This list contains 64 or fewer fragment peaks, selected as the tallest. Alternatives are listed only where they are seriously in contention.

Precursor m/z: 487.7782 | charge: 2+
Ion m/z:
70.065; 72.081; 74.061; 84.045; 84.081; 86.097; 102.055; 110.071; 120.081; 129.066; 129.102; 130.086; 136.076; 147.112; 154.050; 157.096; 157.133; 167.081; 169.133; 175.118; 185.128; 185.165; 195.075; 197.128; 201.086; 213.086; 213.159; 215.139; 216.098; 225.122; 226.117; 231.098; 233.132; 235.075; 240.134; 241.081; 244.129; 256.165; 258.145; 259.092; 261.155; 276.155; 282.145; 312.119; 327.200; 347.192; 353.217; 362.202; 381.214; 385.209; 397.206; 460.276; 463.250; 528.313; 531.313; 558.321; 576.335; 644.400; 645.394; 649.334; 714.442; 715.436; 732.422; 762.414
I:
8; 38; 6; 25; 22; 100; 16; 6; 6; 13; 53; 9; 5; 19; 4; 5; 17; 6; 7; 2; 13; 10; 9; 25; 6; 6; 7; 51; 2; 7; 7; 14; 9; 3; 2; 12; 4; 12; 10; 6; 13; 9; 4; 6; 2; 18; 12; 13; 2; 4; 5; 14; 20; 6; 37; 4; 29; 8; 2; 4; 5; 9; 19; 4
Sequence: EIGVLTTNK, probability 99%
Mods: none
Calculated monoisotopic mass: 973.5444 Da
Precursor error: -2.6 ppm
Explained intensity: 58%
Bond coverage: 6 of 8
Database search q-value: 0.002
Species: Mytilus edulis
Measured neutral mass: 973.542 Da
Stretches of unproven order: E1-I2, G3-V4
Assigned peaks:
72.08 imm V
74.06 imm T
84.05 imm E-H2O
84.08 imm K-NH3
86.10 imm L/I
102.06 a1
129.10 y1-H2O
130.09 y1-NH3
147.11 y1
157.10 internal-GV
185.17 internal-VL-CO
213.16 internal-VL
215.14 a2
216.10 internal-TN
225.12 b2-H2O
244.13 y2-NH3
261.16 y2
282.15 b3-H2O
362.20 y3
381.21 b4-H2O
463.25 y4
558.32 y5-H2O
576.34 y5
732.42 y7
Likely interfering peptide: EEAIALAEK, charge 2, m/z 487.26; its peaks: b2 259.09, y2 276.16, y3 347.19, y4 460.28, y5 531.31, y6 644.40, y7 715.44

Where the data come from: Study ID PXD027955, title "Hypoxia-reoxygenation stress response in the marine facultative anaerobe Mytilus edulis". The sample was sourced from Mytilus edulis. Sample conditions: material: digestive gland mitochondria; extract: phosphoprotein enrichment; treatment: hypoxia-reoxygenation (10 min anoxia, 15 min reoxygenation). Proteins were cut into peptides with trypsin. The instrument was Q Exactive.